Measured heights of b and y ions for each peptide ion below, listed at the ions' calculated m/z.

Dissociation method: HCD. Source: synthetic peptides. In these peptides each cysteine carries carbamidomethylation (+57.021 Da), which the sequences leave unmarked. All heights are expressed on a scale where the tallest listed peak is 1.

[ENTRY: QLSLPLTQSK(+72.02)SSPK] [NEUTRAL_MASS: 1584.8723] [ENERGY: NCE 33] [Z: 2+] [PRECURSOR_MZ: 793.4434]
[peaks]
147.113 , 1.00 = y1
242.150 , 0.69 = b2
244.166 , 0.61 = y2
329.182 , 0.25 = b3
331.198 , 0.14 = y3
934.484 , 0.32 = y8
1144.621 , 0.67 = y10
$$$$

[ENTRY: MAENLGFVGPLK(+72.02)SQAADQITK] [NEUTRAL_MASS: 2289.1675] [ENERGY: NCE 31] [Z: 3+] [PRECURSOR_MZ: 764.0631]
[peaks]
147.113 , 0.07 = y1
203.085 , 0.02 = b2
245.155 , 0.01 = y4²⁺
248.160 , 0.06 = y2
332.127 , 0.03 = b3
338.187 , 0.01 = y6²⁺
361.245 , 0.02 = y3
446.170 , 0.02 = b4
489.303 , 0.04 = y4
559.254 , 0.03 = b5
581.309 , 0.03 = y10²⁺
604.330 , 0.03 = y5
616.276 , 0.02 = b6
675.367 , 0.05 = y6
686.378 , 0.05 = y12²⁺
714.888 , 0.04 = y13²⁺
746.404 , 0.14 = y7
764.422 , 1.00 = y14²⁺
808.411 , 0.01 = b15²⁺
837.957 , 0.01 = y15²⁺
862.413 , 0.02 = b8
874.463 , 0.05 = y8
919.434 , 0.02 = b9
961.495 , 0.20 = y9
980.031 , 0.01 = y18²⁺
1129.571 , 0.01 = b11
1161.611 , 0.02 = y10
1274.695 , 0.01 = y11
1329.687 , 0.01 = b12
1371.748 , 0.01 = y12
1428.769 , 0.02 = y13
1527.838 , 0.01 = y14
1615.815 , 0.01 = b15
$$$$

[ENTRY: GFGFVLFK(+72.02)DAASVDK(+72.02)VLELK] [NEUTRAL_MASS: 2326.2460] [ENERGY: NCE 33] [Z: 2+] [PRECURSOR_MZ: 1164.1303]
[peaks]
147.113 , 1.00 = y1
205.097 , 0.60 = b2
260.197 , 0.71 = y2
262.119 , 0.91 = b3
409.187 , 0.65 = b4
502.324 , 0.65 = y4
601.392 , 0.43 = y5
801.508 , 0.45 = y6
916.535 , 0.35 = y7
1015.603 , 0.29 = y8
1102.635 , 0.51 = y9
1173.672 , 0.33 = y10
1244.710 , 0.43 = y11
1559.853 , 0.53 = y13
1706.921 , 0.34 = y14
$$$$

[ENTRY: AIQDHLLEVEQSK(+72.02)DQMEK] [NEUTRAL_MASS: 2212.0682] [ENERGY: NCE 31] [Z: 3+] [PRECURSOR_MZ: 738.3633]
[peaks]
147.113 , 0.77 = y1
185.128 , 0.21 = b2
268.131 , 0.02 = y4²⁺
276.155 , 0.14 = y2
313.187 , 0.06 = b3
407.196 , 0.41 = y3
425.702 , 0.05 = y6²⁺
469.218 , 0.33 = y7²⁺
510.280 , 0.05 = b9²⁺
533.248 , 0.06 = y8²⁺
535.254 , 0.26 = y4
565.273 , 0.11 = b5
647.303 , 0.01 = y10²⁺
650.281 , 0.19 = y5
678.357 , 0.36 = b6
682.346 , 0.07 = b12²⁺
711.824 , 0.02 = y11²⁺
782.404 , 0.01 = b13²⁺
791.441 , 0.39 = b7
850.398 , 0.13 = y6
920.484 , 0.95 = b8
937.430 , 1.00 = y7
1019.552 , 0.68 = b9
1065.488 , 0.22 = y8
1148.595 , 0.24 = b10
1194.531 , 0.20 = y9
1276.653 , 0.19 = b11
1293.599 , 0.04 = y10
1363.685 , 0.01 = b12
1535.726 , 0.02 = y12
$$$$

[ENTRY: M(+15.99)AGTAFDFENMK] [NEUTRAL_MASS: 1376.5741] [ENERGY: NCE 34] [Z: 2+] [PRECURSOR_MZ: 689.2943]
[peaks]
147.113 , 0.46 = y1
219.080 , 1.00 = b2
276.101 , 0.20 = b3
278.153 , 0.22 = y2
377.149 , 0.11 = b4
392.196 , 0.50 = y3
465.705 , 0.04 = y7²⁺
521.239 , 0.27 = y4
668.307 , 0.59 = y5
783.334 , 0.56 = y6
930.403 , 0.92 = y7
1001.440 , 0.52 = y8
1102.487 , 0.27 = y9
1159.509 , 0.61 = y10
1230.546 , 0.21 = y11
$$$$

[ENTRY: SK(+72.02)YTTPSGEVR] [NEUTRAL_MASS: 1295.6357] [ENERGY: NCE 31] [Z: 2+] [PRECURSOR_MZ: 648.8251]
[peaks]
175.119 , 0.09 = y1
274.187 , 0.13 = y2
288.155 , 1.00 = b2
322.672 , 0.01 = y6²⁺
327.161 , 0.01 = b5²⁺
373.196 , 0.02 = y7²⁺
403.230 , 0.02 = y3
419.203 , 0.01 = b7²⁺
451.219 , 0.28 = b3
460.251 , 0.02 = y4
547.283 , 0.04 = y5
552.266 , 0.04 = b4
605.309 , 0.01 = y10²⁺
644.336 , 0.76 = y6
653.314 , 0.01 = b5
745.384 , 0.31 = y7
750.367 , 0.01 = b6
846.432 , 0.60 = y8
894.420 , 0.01 = b8
1009.495 , 0.95 = y9
1023.463 , 0.01 = b9
$$$$

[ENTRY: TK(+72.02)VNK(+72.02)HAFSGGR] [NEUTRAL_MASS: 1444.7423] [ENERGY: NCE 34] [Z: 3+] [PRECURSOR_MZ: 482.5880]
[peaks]
175.119 , 0.21 = y1
201.123 , 0.38 = b3²⁺
232.140 , 0.02 = y2
258.145 , 0.06 = b4²⁺
262.135 , 0.35 = y5²⁺
289.162 , 0.08 = y3
302.171 , 0.37 = b2
366.183 , 0.33 = y7²⁺
376.194 , 0.30 = y4
401.239 , 0.07 = b3
426.732 , 0.05 = b6²⁺
462.251 , 0.02 = b7²⁺
466.241 , 0.24 = y8²⁺
523.262 , 1.00 = y5
572.797 , 0.55 = y10²⁺
594.299 , 0.94 = y6
636.323 , 0.13 = b11²⁺
672.855 , 0.18 = y11²⁺
715.398 , 0.04 = b5
731.358 , 0.67 = y7
931.474 , 0.17 = y8
1045.517 , 0.12 = y9
1144.586 , 0.02 = y10
$$$$

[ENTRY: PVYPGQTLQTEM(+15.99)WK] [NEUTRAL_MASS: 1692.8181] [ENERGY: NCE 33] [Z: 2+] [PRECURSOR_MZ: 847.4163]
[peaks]
147.113 , 0.08 = y1
197.128 , 1.00 = b2
333.192 , 0.08 = y2
360.192 , 0.21 = b3
457.245 , 0.02 = b4
480.228 , 0.08 = y3
609.270 , 0.04 = y4
642.325 , 0.01 = b6
667.824 , 0.23 = y11²⁺
710.318 , 0.13 = y5
749.356 , 0.12 = y12²⁺
838.376 , 0.11 = y6
951.460 , 0.10 = y7
1052.508 , 0.11 = y8
1180.567 , 0.02 = y9
1237.588 , 0.12 = y10
1334.641 , 0.47 = y11
1361.641 , 0.03 = b12
1497.704 , 0.06 = y12
$$$$

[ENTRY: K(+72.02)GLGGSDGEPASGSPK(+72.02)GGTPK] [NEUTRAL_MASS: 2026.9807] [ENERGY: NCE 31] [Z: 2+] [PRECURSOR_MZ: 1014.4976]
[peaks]
147.113 , 0.01 = y1
244.166 , 0.07 = y2
258.145 , 0.10 = b2
345.213 , 0.01 = y3
371.229 , 0.17 = b3
402.235 , 0.07 = y4
428.250 , 0.19 = b4
459.256 , 0.09 = y5
485.272 , 0.01 = b5
659.372 , 0.03 = y6
685.315 , 0.01 = b15²⁺
772.365 , 0.01 = y16²⁺
842.395 , 0.01 = b18²⁺
843.457 , 1.00 = y8
900.479 , 0.07 = y9
914.440 , 0.01 = y20²⁺
1128.517 , 0.01 = b12
1284.643 , 0.01 = y13
1456.691 , 0.01 = y15
$$$$

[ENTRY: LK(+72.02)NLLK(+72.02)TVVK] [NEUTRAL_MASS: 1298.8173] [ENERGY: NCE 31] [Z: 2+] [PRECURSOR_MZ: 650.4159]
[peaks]
147.113 , 0.49 = y1
246.181 , 0.03 = y2
314.207 , 1.00 = b2
345.250 , 0.02 = y3
428.250 , 0.12 = b3
436.794 , 0.01 = y7²⁺
446.297 , 0.06 = y4
541.334 , 0.04 = b4
593.874 , 0.02 = y9²⁺
646.413 , 0.06 = y5
759.497 , 0.12 = y6
872.582 , 0.06 = y7
955.582 , 0.01 = b7
986.624 , 0.27 = y8
1186.741 , 0.02 = y9
$$$$

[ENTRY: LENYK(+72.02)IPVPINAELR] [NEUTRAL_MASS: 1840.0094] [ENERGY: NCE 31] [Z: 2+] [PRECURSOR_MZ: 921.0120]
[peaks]
175.119 , 0.39 = y1
243.134 , 0.17 = b2
288.203 , 0.39 = y2
357.177 , 0.12 = b3
488.283 , 0.01 = y4
520.240 , 0.12 = b4
720.356 , 0.06 = b5
777.414 , 0.01 = b13²⁺
812.462 , 0.15 = y7
833.440 , 0.12 = b6
911.531 , 0.05 = y8
930.493 , 0.02 = b7
1008.584 , 1.00 = y9
1029.562 , 0.01 = b8
1121.668 , 0.17 = y10
1321.784 , 0.07 = y11
1484.847 , 0.01 = y12
1598.890 , 0.02 = y13
$$$$

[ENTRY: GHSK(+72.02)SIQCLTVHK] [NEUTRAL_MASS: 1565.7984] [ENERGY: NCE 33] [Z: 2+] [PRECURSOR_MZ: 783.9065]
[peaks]
147.113 , 0.06 = y1
195.088 , 1.00 = b2
282.120 , 0.23 = b3
284.172 , 0.42 = y2
383.240 , 0.08 = y3
482.236 , 0.09 = b4
484.288 , 0.11 = y4
569.268 , 0.08 = b5
597.372 , 0.05 = y5
682.352 , 0.08 = b6
710.854 , 0.08 = b12²⁺
810.410 , 0.08 = b7
1283.641 , 0.03 = b11
$$$$